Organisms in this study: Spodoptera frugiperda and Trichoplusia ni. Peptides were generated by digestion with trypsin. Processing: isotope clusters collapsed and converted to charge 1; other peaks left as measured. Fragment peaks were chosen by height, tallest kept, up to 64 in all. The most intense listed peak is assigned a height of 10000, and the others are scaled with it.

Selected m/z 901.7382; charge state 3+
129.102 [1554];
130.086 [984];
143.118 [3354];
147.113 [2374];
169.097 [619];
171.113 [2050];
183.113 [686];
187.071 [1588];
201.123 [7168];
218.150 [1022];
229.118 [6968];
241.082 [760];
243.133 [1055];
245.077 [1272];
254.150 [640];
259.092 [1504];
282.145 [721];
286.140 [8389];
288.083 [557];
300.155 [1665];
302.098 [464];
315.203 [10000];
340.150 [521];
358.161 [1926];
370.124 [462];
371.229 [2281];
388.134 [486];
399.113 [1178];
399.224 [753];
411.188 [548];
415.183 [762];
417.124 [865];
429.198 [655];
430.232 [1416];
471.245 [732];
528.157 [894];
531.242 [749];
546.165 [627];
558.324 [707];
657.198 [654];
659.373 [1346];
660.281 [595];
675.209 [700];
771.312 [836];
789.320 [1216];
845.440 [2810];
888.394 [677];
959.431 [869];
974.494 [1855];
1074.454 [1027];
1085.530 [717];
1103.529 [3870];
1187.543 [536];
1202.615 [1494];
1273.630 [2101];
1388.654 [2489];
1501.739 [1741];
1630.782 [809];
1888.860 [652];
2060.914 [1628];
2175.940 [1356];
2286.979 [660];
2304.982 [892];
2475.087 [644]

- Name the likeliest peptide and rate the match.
  VEGLEN(+0.98)GDEEELDAVEEGETKDPAK (prob. 0.95)

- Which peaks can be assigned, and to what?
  [(129.102, "y1-H2O+"), (130.086, "y1-NH3+"), (143.118, "GL-CO internal"), (147.113, "y1+"), (169.097, "PA internal"), (171.113, "GL internal"), (187.071, "EG internal"), (201.123, "a2+"), (218.150, "y2+"), (229.118, "b2+"), (241.082, "EE-H2O internal"), (243.133, "LE internal"), (245.077, "EN(+0.98) internal"), (259.092, "EE internal"), (282.145, "EGL-H2O internal"), (286.140, "b3+"), (288.083, "N(+0.98)GD internal"), (300.155, "EGL internal"), (302.098, "EN(+0.98)G internal"), (315.203, "y3+"), (340.150, "LEN(+0.98)-H2O internal"), (358.161, "LEN(+0.98) internal"), (370.124, "EEE-H2O internal"), (371.229, "a4+"), (388.134, "EEE internal"), (399.224, "b4+"), (415.183, "GLEN(+0.98) internal"), (417.124, "EN(+0.98)GD internal"), (429.198, "EGLE internal"), (430.232, "y4+"), (558.324, "y5+"), (659.373, "y6+"), (845.440, "y8+"), (1103.529, "y10+"), (1273.630, "y12+"), (1388.654, "y13+"), (1501.739, "y14+"), (1630.782, "y15+"), (1888.860, "y17+"), (2060.914, "y19+"), (2175.940, "y20+"), (2286.979, "y21-H2O+"), (2304.982, "y21+"), (2475.087, "y23+")]

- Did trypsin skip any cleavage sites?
  The missed-cleavage count is 1, with no cut after K21.

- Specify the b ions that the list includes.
  b2, b3 and b4.